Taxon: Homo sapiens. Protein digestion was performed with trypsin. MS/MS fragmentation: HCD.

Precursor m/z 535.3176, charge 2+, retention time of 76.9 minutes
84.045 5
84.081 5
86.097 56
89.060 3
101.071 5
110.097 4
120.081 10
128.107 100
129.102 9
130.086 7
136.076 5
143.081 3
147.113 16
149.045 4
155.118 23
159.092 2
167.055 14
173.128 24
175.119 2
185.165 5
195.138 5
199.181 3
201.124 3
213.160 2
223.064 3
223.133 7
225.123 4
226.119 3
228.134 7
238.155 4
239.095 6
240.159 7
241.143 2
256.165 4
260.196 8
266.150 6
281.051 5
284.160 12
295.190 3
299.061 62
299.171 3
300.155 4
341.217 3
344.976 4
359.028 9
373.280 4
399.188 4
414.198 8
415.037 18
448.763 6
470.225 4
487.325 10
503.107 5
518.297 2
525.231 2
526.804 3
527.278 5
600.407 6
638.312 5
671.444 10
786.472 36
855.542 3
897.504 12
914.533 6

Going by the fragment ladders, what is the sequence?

Precursor: m/z 535.3176; charge: 2+; neutral mass: 1068.621 Da.

The y series goes from the C-terminus, and its starting value is water plus a proton (19.018):
y1 147.113: +128.095 = K
y2 260.196: +113.083 = L/I
y3 373.280: +113.084 = L/I
y4 487.325: +114.045 = N
y5 600.407: +113.082 = L/I
y6 671.444: +71.037 = A
y7 786.472: +115.028 = D
y8 914.533: +128.061 = Q
Mass difference, last y ion to MH+: 155.09 = L/I with the terminal +42.01

Beginning at a proton (1.007), read the b ions from the N-terminus:
b(n) 284.160: +283.153 = a stretch that the mass alone does not identify
b(n) 399.188: +115.028 = D
b(n) 470.225: +71.037 = A

Matched peptide: (+42.01)-LQDAINILK. Calculated mass: 1068.618 Da. Note that the steps do not separate L from I.

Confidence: 99%
Fragment matches:
* 84.05 = imm Q-NH3
* 84.08 = imm K-NH3
* 86.10 = imm L/I
* 101.07 = imm Q
* 128.11 = a1
* 129.10 = y1-H2O
* 130.09 = y1-NH3
* 147.11 = y1
* 228.13 = IN internal
* 256.17 = a2
* 260.20 = y2
* 266.15 = b2-H2O
* 284.16 = b2
* 299.17 = AIN internal
* 300.16 = DAI internal
* 341.22 = INI internal
* 373.28 = y3
* 399.19 = b3
* 414.20 = DAIN internal
* 448.76 = y8-H2O++
* 470.23 = b4
* 487.33 = y4
* 526.80 = precursor-NH3++
* 600.41 = y5
* 671.44 = y6
* 786.47 = y7
* 897.50 = y8-NH3
* 914.53 = y8